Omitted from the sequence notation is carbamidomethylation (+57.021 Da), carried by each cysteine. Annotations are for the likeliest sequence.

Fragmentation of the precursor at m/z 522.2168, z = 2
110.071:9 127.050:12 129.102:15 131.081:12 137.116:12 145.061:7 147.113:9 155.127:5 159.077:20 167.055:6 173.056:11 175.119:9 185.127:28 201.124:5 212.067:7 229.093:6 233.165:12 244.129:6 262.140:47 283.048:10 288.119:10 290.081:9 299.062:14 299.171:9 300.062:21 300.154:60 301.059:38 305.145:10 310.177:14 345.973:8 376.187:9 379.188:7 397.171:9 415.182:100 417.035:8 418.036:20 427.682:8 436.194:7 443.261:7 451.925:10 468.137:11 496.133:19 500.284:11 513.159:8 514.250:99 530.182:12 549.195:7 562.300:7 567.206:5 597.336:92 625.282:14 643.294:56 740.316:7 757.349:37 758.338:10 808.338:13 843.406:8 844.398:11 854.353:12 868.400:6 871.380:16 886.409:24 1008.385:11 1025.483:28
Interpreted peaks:
| m/z | ion |
|---|---|
| 415.182 | y3 |
| 514.250 | y4 |
| 300.154 | y2 |
| 643.294 | y5 |
| 185.127 | y1 |
| 871.380 | y7 |
| 625.282 | y5-H2O |
| 854.353 | y7-NH3 |
| 530.182 | b5 |
| 173.056 | b2 |
| 397.171 | y3-H2O |
| 427.682 | y7-NH3++ |
| 513.159 | b5-NH3 |
| 145.061 | a2 |
| 740.316 | y6-NH3 |
| 436.194 | y7++ |
| 229.093 | int. NN |
Plausible peptides: {"GDNNEVDDR[+10.0083]": "99%"}
Calculated mass: 1042.4191 Da | Error: -0.1 ppm | Matched intensity: 40% | Cleavages seen: 6 of 8 | From protein: Signal peptidase complex catalytic subunit SEC11C (SEC11C, Q9BY50) | Residues: 127-135 | Observed mass: 1042.419 Da

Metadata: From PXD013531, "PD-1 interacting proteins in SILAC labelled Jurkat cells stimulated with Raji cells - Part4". The sample originates from Homo sapiens. Cleavage enzyme: trypsin. Which instrument? Orbitrap Fusion Lumos. Fragment m/z values are singly charged equivalents where a charge could be assigned, and as recorded otherwise.